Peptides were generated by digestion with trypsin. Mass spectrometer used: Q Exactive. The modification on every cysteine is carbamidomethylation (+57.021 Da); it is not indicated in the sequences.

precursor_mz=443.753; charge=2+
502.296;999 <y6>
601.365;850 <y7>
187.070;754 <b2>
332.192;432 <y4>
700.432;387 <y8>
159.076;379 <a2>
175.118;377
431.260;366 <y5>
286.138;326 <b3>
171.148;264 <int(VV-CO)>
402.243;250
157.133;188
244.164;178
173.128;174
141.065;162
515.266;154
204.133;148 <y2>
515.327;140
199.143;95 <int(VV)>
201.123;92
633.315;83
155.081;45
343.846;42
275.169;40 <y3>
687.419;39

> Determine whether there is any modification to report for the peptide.
None.

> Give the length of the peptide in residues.
Residue count: 10.

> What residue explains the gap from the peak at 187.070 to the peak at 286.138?
The distance between the peaks is 99.068, which fits the residue mass of valine (V), 99.068.

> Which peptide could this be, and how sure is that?
GEVVAVGAGK, 99%

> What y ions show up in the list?
y2, y3, y4, y5, y6, y7 and y8.

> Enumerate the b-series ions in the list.
b2 and b3.

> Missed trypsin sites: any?
None.

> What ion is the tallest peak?
m/z 502.296 = y6; the last 6 residues (AVGAGK), charge 1+.